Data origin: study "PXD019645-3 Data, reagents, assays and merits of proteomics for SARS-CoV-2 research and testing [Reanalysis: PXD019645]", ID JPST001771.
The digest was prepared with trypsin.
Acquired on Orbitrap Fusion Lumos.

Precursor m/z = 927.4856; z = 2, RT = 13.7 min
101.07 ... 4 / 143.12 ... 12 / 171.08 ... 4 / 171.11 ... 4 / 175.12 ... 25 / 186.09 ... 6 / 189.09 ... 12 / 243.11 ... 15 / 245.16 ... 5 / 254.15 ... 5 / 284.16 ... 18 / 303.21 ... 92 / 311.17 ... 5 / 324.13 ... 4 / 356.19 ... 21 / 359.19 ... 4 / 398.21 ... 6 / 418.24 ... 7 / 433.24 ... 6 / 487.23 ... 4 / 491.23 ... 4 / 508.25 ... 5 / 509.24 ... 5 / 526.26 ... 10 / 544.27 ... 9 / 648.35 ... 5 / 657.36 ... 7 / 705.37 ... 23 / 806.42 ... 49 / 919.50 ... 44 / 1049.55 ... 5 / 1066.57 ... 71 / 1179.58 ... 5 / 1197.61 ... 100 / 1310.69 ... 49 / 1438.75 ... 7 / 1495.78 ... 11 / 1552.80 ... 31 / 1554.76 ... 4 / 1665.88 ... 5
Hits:
  STIGGQIMFLTGMVDKR, probability 99%
PTMs: none | Calculated mass: 1852.9539 Da | Precursor error: +1.5 ppm | Intensity explained: 92% | Backbone bonds with an ion: 14 of 16 | Neutral mass: 1852.957 Da | Order not shown by the fragments: S1-T2, M13-V14
Fragment matches: 175.12 -> y1 | 303.21 -> y2 | 418.24 -> y3 | 648.35 -> y5 | 705.37 -> y6 | 806.42 -> y7 | 919.50 -> y8 | 1066.57 -> y9 | 1197.61 -> y10 | 1310.69 -> y11 | 1438.75 -> y12 | 1495.78 -> y13 | 1552.80 -> y14 | 1665.88 -> y15 | 189.09 -> b2 | 359.19 -> b4 | 544.27 -> b6 | 657.36 -> b7 | 1049.55 -> y9-NH3 | 171.08 -> b2-H2O | 284.16 -> b3-H2O | 398.21 -> b5-H2O | 526.26 -> b6-H2O | 143.12 -> internal IG-CO | 171.11 -> internal IG | 186.09 -> internal GQ | 243.11 -> internal GGQ | 356.19 -> internal IGGQ | 101.07 -> immonium Q